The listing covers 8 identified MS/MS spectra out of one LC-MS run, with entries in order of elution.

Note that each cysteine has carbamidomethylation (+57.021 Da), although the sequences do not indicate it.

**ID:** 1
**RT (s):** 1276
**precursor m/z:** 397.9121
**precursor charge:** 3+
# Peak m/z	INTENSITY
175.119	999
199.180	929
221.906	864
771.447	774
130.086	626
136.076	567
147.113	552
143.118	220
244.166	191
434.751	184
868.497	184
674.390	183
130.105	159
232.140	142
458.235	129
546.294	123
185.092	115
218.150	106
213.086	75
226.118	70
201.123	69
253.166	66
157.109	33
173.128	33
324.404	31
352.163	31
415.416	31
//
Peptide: LLPPPKNERK (confidence 99%)
Mods: none
Calculated monoisotopic mass: 1190.7135 Da
Precursor mass error: +0.8 ppm
Intensity explained: 47%
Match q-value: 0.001
Order taken from the database: L1-P3, N7-R9
Annotation: 199.18 = a2 | 771.45 = y6 | 130.09 = y1-NH3 | 147.11 = y1 | 434.75 = y7(2+) | 868.50 = y7 | 674.39 = y5 | 546.29 = y4

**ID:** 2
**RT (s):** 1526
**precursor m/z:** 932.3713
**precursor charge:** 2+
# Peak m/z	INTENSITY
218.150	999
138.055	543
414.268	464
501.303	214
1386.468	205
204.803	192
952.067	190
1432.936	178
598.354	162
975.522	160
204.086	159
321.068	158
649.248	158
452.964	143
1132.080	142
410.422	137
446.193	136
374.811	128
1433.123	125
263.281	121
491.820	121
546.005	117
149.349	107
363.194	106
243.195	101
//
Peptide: CCM(ox)GM(ox)CGKSCVSPVKA (confidence 90%)
Mods: oxidation on M3 and oxidation on M5
Calculated monoisotopic mass: 1862.7276 Da
Precursor mass error: +0.3 ppm
Intensity explained: 42%
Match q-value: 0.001
Order taken from the database: M3-G7, K8-V11, P13-V14, K15-A16
Annotation: 218.15 = y2 | 414.27 = y4 | 501.30 = y5 | 1386.47 = b12-CH4SO | 975.52 = y9 | 321.07 = b2

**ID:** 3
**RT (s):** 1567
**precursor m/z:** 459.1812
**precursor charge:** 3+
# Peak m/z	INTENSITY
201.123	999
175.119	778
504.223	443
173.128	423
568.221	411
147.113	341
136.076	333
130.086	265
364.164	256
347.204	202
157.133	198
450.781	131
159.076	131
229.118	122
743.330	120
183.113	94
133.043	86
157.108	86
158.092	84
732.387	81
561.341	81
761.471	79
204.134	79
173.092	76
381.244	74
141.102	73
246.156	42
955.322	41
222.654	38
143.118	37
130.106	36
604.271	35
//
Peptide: DLKCCMGM(ox)CGK (confidence 98%)
Mods: oxidation on M8
Calculated monoisotopic mass: 1374.5223 Da
Precursor mass error: -0.4 ppm
Intensity explained: 49%
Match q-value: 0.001
Order taken from the database: D1-L2, K3-M6, G7-M8
Annotation: 201.12 = a2 | 504.22 = y5-CH4SO | 568.22 = y5 | 147.11 = y1 | 130.09 = y1-NH3 | 364.16 = y3 | 229.12 = b2 | 133.04 = imm. C(cam) | 204.13 = y2 | 955.32 = y8-CH4SO

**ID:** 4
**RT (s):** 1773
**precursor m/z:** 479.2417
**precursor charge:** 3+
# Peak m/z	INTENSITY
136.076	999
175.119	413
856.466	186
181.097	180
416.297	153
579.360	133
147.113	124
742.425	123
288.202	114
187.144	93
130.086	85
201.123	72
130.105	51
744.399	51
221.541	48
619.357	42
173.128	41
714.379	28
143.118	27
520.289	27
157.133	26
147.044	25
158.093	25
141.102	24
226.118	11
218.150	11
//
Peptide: YQCKNYYKLR (confidence 99%)
Mods: only the fixed ones
Calculated monoisotopic mass: 1434.7078 Da
Precursor mass error: -3.2 ppm
Intensity explained: 69%
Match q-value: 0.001
Order taken from the database: Y1-K4
Annotation: 136.08 = imm. Y | 175.12 = y1 | 856.47 = y6 | 416.30 = y3 | 579.36 = y4 | 742.43 = y5 | 288.20 = y2 | 158.09 = y1-NH3

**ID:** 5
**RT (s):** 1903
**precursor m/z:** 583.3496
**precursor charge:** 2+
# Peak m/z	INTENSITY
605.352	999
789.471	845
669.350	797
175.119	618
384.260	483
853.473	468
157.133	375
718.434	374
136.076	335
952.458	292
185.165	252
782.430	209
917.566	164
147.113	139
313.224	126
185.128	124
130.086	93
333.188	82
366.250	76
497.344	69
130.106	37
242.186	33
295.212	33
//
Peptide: ALKALPM(ox)HIR (confidence 98%)
Mods: oxidation on M7
Calculated monoisotopic mass: 1164.6801 Da
Precursor mass error: +3.9 ppm
Intensity explained: 82%
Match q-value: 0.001
Order taken from the database: A1-L2, P6-I9
Annotation: 605.35 = y5-CH4SO | 789.47 = y7-CH4SO | 669.35 = y5 | 175.12 = y1 | 384.26 = b4 | 853.47 = y7 | 157.13 = a2 | 718.43 = y6-CH4SO | 782.43 = y6 | 917.57 = y8-CH4SO | 313.22 = b3 | 185.13 = b2 | 366.25 = b4-H2O | 497.34 = b5 | 242.19 = internal LK | 295.21 = b3-H2O

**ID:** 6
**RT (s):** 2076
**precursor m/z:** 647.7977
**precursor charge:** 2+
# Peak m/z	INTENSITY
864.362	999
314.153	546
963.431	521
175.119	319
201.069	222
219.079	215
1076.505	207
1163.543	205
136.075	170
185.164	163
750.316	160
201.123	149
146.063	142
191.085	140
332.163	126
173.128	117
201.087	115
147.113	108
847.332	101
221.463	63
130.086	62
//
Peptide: MSLVNSRCQEA (confidence 99%)
Mods: only the fixed ones
Calculated monoisotopic mass: 1293.5806 Da
Precursor mass error: +0.2 ppm
Intensity explained: 79%
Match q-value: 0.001
Order taken from the database: S6-Q9, E10-A11
Annotation: 864.36 = y7 | 314.15 = b3-H2O | 963.43 = y8 | 201.07 = b2-H2O | 219.08 = b2 | 1076.51 = b9 | 1163.54 = y10 | 750.32 = y6 | 201.12 = internal SL | 191.09 = a2 | 332.16 = b3 | 173.13 = internal SL-CO | 201.09 = y2-H2O | 847.33 = y7-NH3

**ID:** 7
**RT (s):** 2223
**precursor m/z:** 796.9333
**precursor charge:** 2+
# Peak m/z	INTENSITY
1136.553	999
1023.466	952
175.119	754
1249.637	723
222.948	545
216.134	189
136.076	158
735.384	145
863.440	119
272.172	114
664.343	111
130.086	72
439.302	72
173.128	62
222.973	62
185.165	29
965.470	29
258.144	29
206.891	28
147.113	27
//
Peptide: KSKLICQATGFSPR (confidence 99%)
Mods: only the fixed ones
Calculated monoisotopic mass: 1591.8504 Da
Precursor mass error: +1.0 ppm
Intensity explained: 80%
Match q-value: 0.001
Order taken from the database: K1-S2, T9-S12
Annotation: 1136.55 = y10 | 1023.47 = y9 | 175.12 = y1 | 1249.64 = y11 | 216.13 = b2 | 735.38 = y7 | 863.44 = y8 | 272.17 = y2 | 664.34 = y6 | 439.30 = b4-H2O

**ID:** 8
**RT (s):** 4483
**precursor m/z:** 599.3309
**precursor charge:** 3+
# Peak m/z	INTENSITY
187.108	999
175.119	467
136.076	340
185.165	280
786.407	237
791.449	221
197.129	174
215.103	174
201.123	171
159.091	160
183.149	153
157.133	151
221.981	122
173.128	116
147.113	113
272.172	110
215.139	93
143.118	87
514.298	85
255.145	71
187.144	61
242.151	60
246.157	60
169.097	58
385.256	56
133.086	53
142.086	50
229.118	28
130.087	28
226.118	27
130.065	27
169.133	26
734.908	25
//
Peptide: DVLVRWLQGSQELPR (confidence 99%)
Mods: none
Calculated monoisotopic mass: 1794.9741 Da
Precursor mass error: -1.8 ppm
Intensity explained: 55%
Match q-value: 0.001
Order taken from the database: D1-V2, V4-Q8, G9-Q11
Annotation: 187.11 = a2 | 175.12 = y1 | 786.41 = y7 | 791.45 = y13(2+) | 215.10 = b2 | 159.09 = imm. W | 272.17 = y2 | 514.30 = y4 | 255.15 = y2-NH3 | 242.15 = internal LQ | 385.26 = y3 | 734.91 = y12(2+)

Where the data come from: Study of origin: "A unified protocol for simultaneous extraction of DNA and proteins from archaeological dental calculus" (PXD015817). Sample organism: Homo sapiens. Sample conditions: material: archaeological dental calculus. The proteins underwent trypsin digestion. Acquired on Q Exactive.